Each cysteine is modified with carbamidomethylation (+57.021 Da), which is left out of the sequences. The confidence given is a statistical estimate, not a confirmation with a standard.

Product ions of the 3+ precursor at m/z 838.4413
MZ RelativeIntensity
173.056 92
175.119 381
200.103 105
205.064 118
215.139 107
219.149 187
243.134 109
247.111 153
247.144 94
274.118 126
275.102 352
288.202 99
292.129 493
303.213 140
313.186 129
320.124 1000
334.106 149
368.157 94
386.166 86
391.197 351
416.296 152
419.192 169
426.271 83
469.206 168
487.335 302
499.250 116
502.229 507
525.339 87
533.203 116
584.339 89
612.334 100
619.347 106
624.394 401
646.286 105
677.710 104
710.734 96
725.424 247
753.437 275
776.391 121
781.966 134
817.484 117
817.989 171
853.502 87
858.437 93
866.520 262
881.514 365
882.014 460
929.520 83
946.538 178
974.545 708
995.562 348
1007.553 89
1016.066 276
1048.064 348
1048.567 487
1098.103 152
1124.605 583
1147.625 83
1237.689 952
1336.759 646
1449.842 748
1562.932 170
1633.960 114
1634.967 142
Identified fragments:
mz,ion
173.056,b2+
175.119,y1+
200.103,internal GAA
205.064,internal M(+15.99)G
215.139,internal LE-CO
219.149,internal FV-CO
243.134,internal LE
247.111,internal VM(+15.99)
247.144,internal FV
292.129,a3+
303.213,y2+
313.186,internal GAAI
320.124,b3+
334.106,internal M(+15.99)GE
391.197,a4+
416.296,y3+
419.192,b4+
487.335,y4+
502.229,b5-CH4SO+
619.347,y10++
624.394,y5+
725.424,y12++
753.437,y6+
781.966,y13++
817.484,y14++
817.989,y14++ isotope
866.520,y7+
881.514,y16++
882.014,y16++ isotope
974.545,y18++
995.562,y8+
1016.066,y19-CH4SO++
1048.064,y19++
1048.567,y19++ isotope
1124.605,y9+
1237.689,y10+
1336.759,y11+
1449.842,y12+
1562.932,y13+
1633.960,y14+
1634.967,y14+ isotope
Candidates: {"N(+0.98)GFVM(+15.99)GEGAAILVLEELEHALKR": "fairly confident, 95%"}
Modifications: deamidation on N1 and oxidation on M5
Calculated mass: 2512.2996 Da
Precursor error: +1.0 ppm
Explained intensity: 83%
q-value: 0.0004
From protein: 3-oxoacyl-[acyl-carrier-protein] synthase 2 (Cthe_0932, A3DDY7)
Taxon: Acetivibrio thermocellus
Observed mass: 2512.302 Da

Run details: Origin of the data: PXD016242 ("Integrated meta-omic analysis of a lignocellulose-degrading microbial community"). Sample details: organism: SEM1b microbial consortium (Ruminiclostridium thermocellum, Coprothermobacter proteolyticus, Methanothermobacter thermautotrophicus and others); material: cells from culture; medium: spruce cellulose medium; time: 13 h. The peptides result from digestion with trypsin. Data were collected with HCD fragmentation on Q Exactive.